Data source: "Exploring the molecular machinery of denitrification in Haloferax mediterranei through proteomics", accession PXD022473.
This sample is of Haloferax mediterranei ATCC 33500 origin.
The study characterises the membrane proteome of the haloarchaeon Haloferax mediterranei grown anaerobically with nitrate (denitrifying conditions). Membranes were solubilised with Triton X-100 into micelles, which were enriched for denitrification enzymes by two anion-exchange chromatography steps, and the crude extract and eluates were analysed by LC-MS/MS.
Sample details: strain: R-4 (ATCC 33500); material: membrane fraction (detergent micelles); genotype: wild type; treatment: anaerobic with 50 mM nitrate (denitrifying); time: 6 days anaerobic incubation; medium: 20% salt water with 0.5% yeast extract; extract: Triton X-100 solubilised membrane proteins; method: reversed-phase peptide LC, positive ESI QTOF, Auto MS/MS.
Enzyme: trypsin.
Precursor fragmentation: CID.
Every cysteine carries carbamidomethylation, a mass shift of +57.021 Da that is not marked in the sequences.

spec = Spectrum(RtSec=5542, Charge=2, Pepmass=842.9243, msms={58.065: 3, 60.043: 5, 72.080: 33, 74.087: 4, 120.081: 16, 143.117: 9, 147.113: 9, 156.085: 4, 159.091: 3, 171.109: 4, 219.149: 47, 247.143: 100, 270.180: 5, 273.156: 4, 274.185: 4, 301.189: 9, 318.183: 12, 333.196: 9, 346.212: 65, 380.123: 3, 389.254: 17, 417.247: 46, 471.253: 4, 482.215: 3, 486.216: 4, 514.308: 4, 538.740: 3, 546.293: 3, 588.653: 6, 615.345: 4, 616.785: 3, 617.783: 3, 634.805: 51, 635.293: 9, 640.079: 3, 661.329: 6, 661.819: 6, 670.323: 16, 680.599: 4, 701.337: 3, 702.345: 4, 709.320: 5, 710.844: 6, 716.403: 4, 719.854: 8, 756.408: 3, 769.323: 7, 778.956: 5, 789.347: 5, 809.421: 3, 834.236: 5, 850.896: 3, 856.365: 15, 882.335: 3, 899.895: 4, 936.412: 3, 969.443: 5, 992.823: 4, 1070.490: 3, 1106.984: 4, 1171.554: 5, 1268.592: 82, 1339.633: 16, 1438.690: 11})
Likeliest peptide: FVVAPTTISECFWK
Posterior probability: 0.99
Runners-up: -
Bonds covered: 10 of 13
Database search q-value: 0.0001
Protein match: 2-oxoglutarate synthase subunit KorA (korA, I3R2X3)
Measured neutral mass: 1683.834 Da
Fragment ions:
  147.113 y1+ +K
  333.196 y2+ +W
  769.323 y5+ +ECF
  856.365 y6+ +S
  969.443 y7+ +I
  1070.490 y8+ +T
  1171.554 y9+ +T
  1268.592 y10+ +P
  634.805 y10++
  1339.633 y11+ +A
  670.323 y11++
  1438.690 y12+ +V
  719.854 y12++
  247.143 b2+ +FV
  346.212 b3+ +V
  417.247 b4+ +A
  514.308 b5+ +P
  615.345 b6+ +T
  716.403 b7+ +T
  661.329 y11-H2O++
  661.819 y11-NH3++
  710.844 y12-H2O++
  219.149 a2+
  389.254 a4+
  270.180 int. VVA
  60.043 immonium S
  72.080 immonium V
  120.081 immonium F
  159.091 immonium W